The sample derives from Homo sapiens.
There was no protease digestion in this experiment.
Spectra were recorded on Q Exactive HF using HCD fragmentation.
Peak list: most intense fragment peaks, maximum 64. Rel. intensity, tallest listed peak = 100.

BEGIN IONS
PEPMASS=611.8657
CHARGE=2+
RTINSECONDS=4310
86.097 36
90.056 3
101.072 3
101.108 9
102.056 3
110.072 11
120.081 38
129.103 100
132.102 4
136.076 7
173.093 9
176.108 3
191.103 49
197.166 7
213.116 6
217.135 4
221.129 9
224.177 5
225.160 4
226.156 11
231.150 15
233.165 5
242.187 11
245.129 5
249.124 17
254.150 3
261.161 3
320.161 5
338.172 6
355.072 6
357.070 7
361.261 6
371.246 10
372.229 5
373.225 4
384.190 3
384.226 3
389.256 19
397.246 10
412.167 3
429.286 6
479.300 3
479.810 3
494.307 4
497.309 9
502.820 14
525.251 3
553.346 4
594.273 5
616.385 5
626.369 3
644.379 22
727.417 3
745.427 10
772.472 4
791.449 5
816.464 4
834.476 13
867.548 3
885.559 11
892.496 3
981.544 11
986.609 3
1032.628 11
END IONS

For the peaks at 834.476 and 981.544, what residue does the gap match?
Spacing 147.068 -> phenylalanine (F), residue mass 147.068.

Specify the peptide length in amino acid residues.
Residue count: 11.

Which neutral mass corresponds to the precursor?
Multiplying (m/z − 1.00728) by 2 gives a neutral mass of 1221.717 Da.

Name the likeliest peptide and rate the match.
1) KLFPKGTIFTA	near certain, 99%

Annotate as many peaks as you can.
- y2, 191.103
- imm(F), 120.081
- imm(L/I), 86.097
- int PKGTIF, 644.379
- b3, 389.256
- int FT, 249.124
- y8, 834.476
- b9, 1032.628
- int PK, 226.156
- y9, 981.544
- b8, 885.559
- b2, 242.187
- b3-H2O, 371.246
- int PKGTI, 497.309
- y2-H2O, 173.093
- int FT-CO, 221.129
- a1, 101.108
- y3, 338.172
- a3, 361.261
- b2-H2O, 224.177
- y3-H2O, 320.161
- int LF-CO, 233.165
- b3-NH3, 372.229
- int FP, 245.129
- b2-NH3, 225.160
- int FPK, 373.225
- b7, 772.472
- y8-H2O, 816.464
- int FP-CO, 217.135
- b8-H2O, 867.548
- y1, 90.056
- int PKGT, 384.226
- int LF, 261.161

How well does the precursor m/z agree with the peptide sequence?
With a calculated m/z of 611.8633, the error comes to +3.8 ppm.

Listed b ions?
b2, b3, b7, b8 and b9.

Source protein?
Mitotic checkpoint serine/threonine-protein kinase BUB1 (BUB1, O43683), residues 954 to 964.